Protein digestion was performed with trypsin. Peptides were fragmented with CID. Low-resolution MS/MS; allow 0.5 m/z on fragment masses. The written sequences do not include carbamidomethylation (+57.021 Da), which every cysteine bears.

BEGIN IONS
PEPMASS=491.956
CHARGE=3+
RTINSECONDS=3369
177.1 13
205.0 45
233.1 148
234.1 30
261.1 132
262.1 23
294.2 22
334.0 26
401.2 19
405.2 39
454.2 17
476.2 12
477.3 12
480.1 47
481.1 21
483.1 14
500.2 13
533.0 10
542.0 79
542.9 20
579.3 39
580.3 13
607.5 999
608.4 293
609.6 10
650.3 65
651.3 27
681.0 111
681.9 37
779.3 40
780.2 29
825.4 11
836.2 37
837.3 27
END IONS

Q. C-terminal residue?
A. Arginine (R).

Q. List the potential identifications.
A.
- LFMEKPEVVLLR (confidence 0.99)

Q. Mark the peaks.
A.
542.0 y9 2+
607.5 y10 2+
681.0 y11 2+
261.1 b2
650.3 b11 2+
233.1 a2

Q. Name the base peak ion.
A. The peak at m/z 607.5 is assigned to y10 2+, which represents the last 10 residues (MEKPEVVLLR), charge 2+.

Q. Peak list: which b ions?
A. b2 and b11.

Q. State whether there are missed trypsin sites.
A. No missed sites.

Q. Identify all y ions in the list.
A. y9, y10 and y11.